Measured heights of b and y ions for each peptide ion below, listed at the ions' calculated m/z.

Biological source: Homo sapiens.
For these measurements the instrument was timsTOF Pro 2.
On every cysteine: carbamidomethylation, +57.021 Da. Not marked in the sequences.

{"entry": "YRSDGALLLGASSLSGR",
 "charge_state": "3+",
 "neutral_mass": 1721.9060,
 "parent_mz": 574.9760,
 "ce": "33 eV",
 "peak_list": {"232.140": [0.54, "y2"], "432.257": [0.30, "y4"], "519.289": [0.11, "y5"], "606.321": [0.38, "y6"], "734.379": [1.00, "y8"], "763.373": [0.54, "b7"], "876.457": [0.20, "b8"]}}

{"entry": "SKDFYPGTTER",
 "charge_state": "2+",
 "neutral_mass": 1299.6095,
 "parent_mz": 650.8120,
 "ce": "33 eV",
 "peak_list": {"331.161": [0.67, "b3"], "478.230": [0.55, "b4"], "641.293": [0.39, "b5"], "660.331": [1.00, "y6"], "823.394": [0.82, "y7"], "1085.490": [0.31, "y9"]}}

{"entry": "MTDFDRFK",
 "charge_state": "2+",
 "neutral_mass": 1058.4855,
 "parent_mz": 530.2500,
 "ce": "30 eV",
 "peak_list": {"233.095": [0.27, "b2"], "294.181": [0.16, "y2"], "348.122": [0.30, "b3"], "450.282": [0.81, "y3"], "495.191": [0.14, "b4"], "565.309": [0.25, "y4"], "712.378": [1.00, "y5"], "827.405": [0.32, "y6"], "928.452": [0.44, "y7"]}}

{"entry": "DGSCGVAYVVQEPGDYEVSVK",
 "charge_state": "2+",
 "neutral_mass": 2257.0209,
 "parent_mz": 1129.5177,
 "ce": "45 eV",
 "peak_list": {"333.213": [0.61, "y3"], "561.324": [0.20, "y5"], "576.208": [0.69, "b6"], "647.245": [0.44, "b7"], "724.388": [0.39, "y6"], "810.309": [1.00, "b8"], "909.377": [0.98, "b9"], "993.489": [0.46, "y9"], "1008.445": [0.80, "b10"], "1122.531": [0.41, "y10"], "1136.504": [0.48, "b11"], "1250.590": [0.20, "y11"], "1265.547": [0.41, "b12"], "1349.658": [0.72, "y12"], "1448.727": [0.98, "y13"], "1682.827": [0.61, "y15"]}}

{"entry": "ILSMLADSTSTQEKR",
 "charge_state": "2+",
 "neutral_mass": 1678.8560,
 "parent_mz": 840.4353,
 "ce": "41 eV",
 "peak_list": {"227.175": [0.46, "b2"], "303.214": [0.24, "y2"], "314.207": [1.00, "b3"], "432.257": [0.12, "y3"], "445.248": [0.51, "b4"], "560.315": [0.40, "y4"], "629.369": [0.52, "b6"], "661.363": [0.43, "y5"], "744.396": [0.11, "b7"], "748.395": [0.63, "y6"], "831.428": [0.23, "b8"], "849.442": [0.25, "y7"], "936.474": [0.22, "y8"], "1051.501": [0.47, "y9"], "1122.539": [0.58, "y10"], "1235.623": [0.39, "y11"], "1366.663": [0.34, "y12"], "1453.695": [0.30, "y13"], "1566.779": [0.10, "y14"]}}

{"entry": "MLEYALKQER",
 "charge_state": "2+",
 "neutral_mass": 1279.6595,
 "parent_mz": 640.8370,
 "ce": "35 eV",
 "peak_list": {"304.162": [0.18, "y2"], "374.174": [0.36, "b3"], "432.220": [1.00, "y3"], "537.238": [0.60, "b4"], "560.315": [0.70, "y4"], "608.275": [0.49, "b5"], "673.399": [0.37, "y5"], "744.436": [0.58, "y6"], "907.500": [0.29, "y7"], "1036.542": [1.00, "y8"], "1149.626": [0.61, "y9"]}}

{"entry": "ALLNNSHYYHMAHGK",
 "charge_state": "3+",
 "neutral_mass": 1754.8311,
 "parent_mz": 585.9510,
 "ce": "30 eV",
 "peak_list": {"340.668": [0.18, "y6^2+"], "341.193": [0.34, "y3"], "412.230": [0.21, "y4"], "422.200": [0.39, "y7^2+"], "543.271": [0.08, "y5"], "572.261": [1.00, "y9^2+"], "615.777": [0.16, "y10^2+"], "672.799": [0.18, "y11^2+"], "680.330": [0.20, "y6"], "729.820": [0.89, "y12^2+"], "786.362": [0.44, "y13^2+"], "843.393": [0.19, "y7"], "913.453": [0.08, "b8"], "1006.456": [0.27, "y8"], "1143.515": [0.30, "y9"], "1230.547": [0.35, "y10"], "1344.590": [0.29, "y11"], "1344.615": [0.08, "b11"]}}

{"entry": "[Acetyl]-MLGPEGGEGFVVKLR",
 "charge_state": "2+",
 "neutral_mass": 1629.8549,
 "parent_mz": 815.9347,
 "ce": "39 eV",
 "peak_list": {"287.142": [0.18, "b2"], "288.203": [0.66, "y2"], "344.164": [0.95, "b3"], "416.298": [1.00, "y3"], "441.217": [0.45, "b4"], "515.366": [0.48, "y4"], "570.259": [0.69, "b5"], "614.435": [0.52, "y5"], "627.281": [0.57, "b6"], "684.302": [0.77, "b7"], "761.503": [0.42, "y6"], "818.525": [0.81, "y7"], "870.366": [0.30, "b9"], "947.567": [0.56, "y8"], "1004.589": [0.30, "y9"], "1017.435": [0.74, "b10"], "1061.610": [0.68, "y10"], "1190.653": [0.16, "y11"], "1287.706": [0.31, "y12"], "1344.727": [0.47, "y13"]}}

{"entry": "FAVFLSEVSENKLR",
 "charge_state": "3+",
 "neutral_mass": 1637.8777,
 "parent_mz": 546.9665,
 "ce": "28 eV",
 "peak_list": {"219.113": [0.16, "b2"], "288.203": [0.34, "y2"], "318.181": [0.89, "b3"], "373.711": [0.47, "y6^2+"], "416.298": [0.17, "y3"], "423.246": [0.95, "y7^2+"], "487.767": [0.72, "y8^2+"], "530.341": [0.59, "y4"], "531.283": [0.61, "y9^2+"], "587.825": [0.61, "y10^2+"], "659.383": [0.16, "y5"], "661.359": [0.84, "y11^2+"], "665.366": [0.22, "b6"], "710.893": [0.75, "y12^2+"], "746.412": [0.42, "y13^2+"], "746.416": [0.31, "y6"], "845.484": [0.98, "y7"], "974.527": [0.16, "y8"], "1061.559": [0.73, "y9"], "1174.643": [1.00, "y10"]}}

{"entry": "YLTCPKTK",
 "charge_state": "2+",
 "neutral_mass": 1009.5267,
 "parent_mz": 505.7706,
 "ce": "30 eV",
 "peak_list": {"248.160": [0.19, "y2"], "277.155": [0.12, "b2"], "376.255": [0.13, "y3"], "378.202": [0.21, "b3"], "473.308": [0.63, "y4"], "538.233": [0.05, "b4"], "633.339": [0.48, "y5"], "734.387": [1.00, "y6"], "847.471": [0.35, "y7"]}}

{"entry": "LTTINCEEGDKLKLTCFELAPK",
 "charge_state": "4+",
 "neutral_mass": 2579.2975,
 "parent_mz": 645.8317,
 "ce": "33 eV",
 "peak_list": {"244.166": [0.20, "y2"], "315.203": [0.10, "y3"], "428.287": [0.18, "y4"], "432.718": [0.43, "y7^2+"], "483.242": [0.70, "y8^2+"], "557.329": [0.50, "y5"], "603.831": [0.88, "y10^2+"], "660.373": [0.26, "y11^2+"], "704.398": [0.43, "y6"], "724.421": [0.20, "y12^2+"], "810.445": [0.37, "y14^2+"], "832.387": [0.26, "b7"], "864.428": [0.11, "y7"], "874.966": [1.00, "y15^2+"], "939.487": [0.10, "y16^2+"], "965.476": [0.36, "y8"], "1019.503": [0.25, "y17^2+"], "1076.524": [0.23, "y18^2+"], "1077.016": [0.40, "b18^2+"], "1078.560": [0.22, "y9"], "1133.558": [0.10, "b19^2+"], "1206.655": [0.09, "y10"], "1319.739": [0.09, "y11"]}}

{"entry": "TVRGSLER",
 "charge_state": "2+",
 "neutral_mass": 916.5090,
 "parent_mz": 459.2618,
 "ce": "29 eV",
 "peak_list": {"304.162": [0.35, "y2"], "357.224": [0.10, "b3"], "414.246": [0.11, "b4"], "417.246": [0.57, "y3"], "501.278": [0.83, "b5"], "504.278": [0.12, "y4"], "561.299": [1.00, "y5"], "614.362": [0.79, "b6"], "717.400": [0.28, "y6"], "743.405": [0.10, "b7"]}}